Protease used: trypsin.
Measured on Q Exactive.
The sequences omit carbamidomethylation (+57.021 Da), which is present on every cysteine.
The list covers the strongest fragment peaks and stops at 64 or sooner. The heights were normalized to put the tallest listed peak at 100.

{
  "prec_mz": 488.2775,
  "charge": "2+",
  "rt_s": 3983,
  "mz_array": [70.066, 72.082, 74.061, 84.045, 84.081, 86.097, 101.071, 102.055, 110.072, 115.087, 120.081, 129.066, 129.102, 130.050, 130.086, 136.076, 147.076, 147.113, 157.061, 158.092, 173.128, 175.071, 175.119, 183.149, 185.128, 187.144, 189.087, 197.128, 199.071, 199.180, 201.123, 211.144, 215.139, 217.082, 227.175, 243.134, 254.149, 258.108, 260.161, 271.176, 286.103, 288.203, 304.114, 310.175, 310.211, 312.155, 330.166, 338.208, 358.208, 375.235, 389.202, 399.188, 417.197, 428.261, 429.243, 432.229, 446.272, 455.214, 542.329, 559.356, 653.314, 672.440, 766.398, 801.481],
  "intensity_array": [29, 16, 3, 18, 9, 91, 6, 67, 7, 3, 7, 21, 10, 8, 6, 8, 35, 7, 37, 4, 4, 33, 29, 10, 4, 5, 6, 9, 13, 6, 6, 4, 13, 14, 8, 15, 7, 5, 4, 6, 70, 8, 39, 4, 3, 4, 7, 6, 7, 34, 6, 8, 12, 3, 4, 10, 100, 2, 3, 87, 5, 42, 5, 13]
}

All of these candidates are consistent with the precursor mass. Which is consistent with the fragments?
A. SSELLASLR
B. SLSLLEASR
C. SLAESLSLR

A, SSELLASLR. Matches (b and y ions) = 10 for A, 2 for B and 4 for C.

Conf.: 99%
Annotated peaks: {"immonium E-H2O": 84.05, "immonium L/I": 86.10, "immonium E": 102.06, "a2+": 147.08, "b2-H2O+": 157.06, "y1-NH3+": 158.09, "internal SL-CO": 173.13, "b2+": 175.07, "y1+": 175.12, "internal LA": 185.13, "internal SE-CO": 189.09, "internal SE-H2O": 199.07, "internal LL-CO": 199.18, "internal SL": 201.12, "internal EL-CO": 215.14, "internal SE": 217.08, "internal LL": 227.18, "internal EL": 243.13, "y2-NH3+": 271.18, "b3-H2O+": 286.10, "y2+": 288.20, "b3+": 304.11, "internal SEL-H2O": 312.16, "internal SEL": 330.17, "y3-NH3+": 358.21, "y3+": 375.24, "a4+": 389.20, "b4-H2O+": 399.19, "b4+": 417.20, "y4-H2O+": 428.26, "y4-NH3+": 429.24, "y4+": 446.27, "y5-NH3+": 542.33, "y5+": 559.36, "y6+": 672.44, "y7+": 801.48}